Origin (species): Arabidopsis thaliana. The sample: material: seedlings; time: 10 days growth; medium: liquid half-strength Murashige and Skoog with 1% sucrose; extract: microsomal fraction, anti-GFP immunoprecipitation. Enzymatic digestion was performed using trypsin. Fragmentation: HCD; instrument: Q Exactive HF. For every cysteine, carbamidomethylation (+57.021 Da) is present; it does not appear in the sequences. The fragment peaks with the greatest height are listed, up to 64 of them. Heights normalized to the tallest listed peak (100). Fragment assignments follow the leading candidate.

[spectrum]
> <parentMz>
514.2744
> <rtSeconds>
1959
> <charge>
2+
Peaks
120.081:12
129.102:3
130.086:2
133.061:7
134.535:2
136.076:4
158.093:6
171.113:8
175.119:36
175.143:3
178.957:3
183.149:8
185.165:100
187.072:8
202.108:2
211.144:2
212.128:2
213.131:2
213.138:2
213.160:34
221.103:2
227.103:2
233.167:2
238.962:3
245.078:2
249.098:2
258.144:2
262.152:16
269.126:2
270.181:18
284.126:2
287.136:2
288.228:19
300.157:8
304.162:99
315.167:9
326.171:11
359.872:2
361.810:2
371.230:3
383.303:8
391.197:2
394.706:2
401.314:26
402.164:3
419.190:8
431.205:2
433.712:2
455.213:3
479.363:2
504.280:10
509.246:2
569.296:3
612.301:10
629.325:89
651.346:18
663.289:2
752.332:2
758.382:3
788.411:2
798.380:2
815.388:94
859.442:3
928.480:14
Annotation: 175.12 (y1 +R), 304.16 (y2 +E), 419.19 (y3 +D), 629.33 (y5 +PI), 315.17 (y5 2+), 815.39 (y7 +GE), 928.48 (y8 +L), 213.16 (b2 +VL), 270.18 (b3 +G), 158.09 (y1-NH3), 287.14 (y2-NH3), 402.16 (y3-NH3), 612.30 (y5-NH3), 185.17 (a2), 171.11 (int. LG), 183.15 (int. PI-CO), 187.07 (int. GE), 211.14 (int. PI), 227.10 (int. EP), 245.08 (int. DE), 284.13 (int. GEP), 300.16 (int. LGE), 326.17 (int. PID), 455.21 (int. EPID)
Candidate sequences:
  VLGEPIDER (secure)
Modified residues: none
Monoisotopic mass: 1026.5346 Da
Error: -0.3 ppm
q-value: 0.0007
Neutral mass: 1026.534 Da
Stretches of unproven order: P5-I6